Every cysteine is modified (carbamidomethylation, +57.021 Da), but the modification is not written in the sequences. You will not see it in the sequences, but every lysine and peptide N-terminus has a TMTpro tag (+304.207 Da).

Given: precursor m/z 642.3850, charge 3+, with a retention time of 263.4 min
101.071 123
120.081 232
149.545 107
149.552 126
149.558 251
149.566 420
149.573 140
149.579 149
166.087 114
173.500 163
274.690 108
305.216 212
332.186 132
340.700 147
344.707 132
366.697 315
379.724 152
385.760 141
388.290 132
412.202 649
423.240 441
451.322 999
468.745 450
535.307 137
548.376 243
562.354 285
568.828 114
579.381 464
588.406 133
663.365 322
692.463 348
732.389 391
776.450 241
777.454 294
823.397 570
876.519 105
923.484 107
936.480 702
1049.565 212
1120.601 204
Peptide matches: {"TEQCLLALLQK": "99%"}
Formula: C73[13C]14H151N17[15N]4O24S | Calculated mass: 1924.1313 Da | Share of listed intensity explained: 43% | Cleavages seen: 9 of 10 | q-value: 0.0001 | Taxon: Mus musculus | Stretches of unproven order: T1-E2
Ion assignments: 451.322: y1 | 936.480: b5 | 823.397: b4 | 579.381: y2 | 692.463: y3 | 663.365: b3 | 562.354: y2-NH3 | 305.216: tag ion | 1049.565: b6 | 1120.601: b7 | 535.307: b2 | 101.071: immonium Q

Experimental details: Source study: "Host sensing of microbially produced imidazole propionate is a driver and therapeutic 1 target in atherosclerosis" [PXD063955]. Organism(s): Mus musculus. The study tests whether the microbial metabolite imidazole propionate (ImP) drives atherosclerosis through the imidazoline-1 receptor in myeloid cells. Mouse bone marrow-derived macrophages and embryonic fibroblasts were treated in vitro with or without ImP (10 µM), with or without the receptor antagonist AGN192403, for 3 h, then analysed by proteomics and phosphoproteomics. The proteins underwent trypsin digestion. Fragment spectra were generated by HCD and measured on Orbitrap Fusion.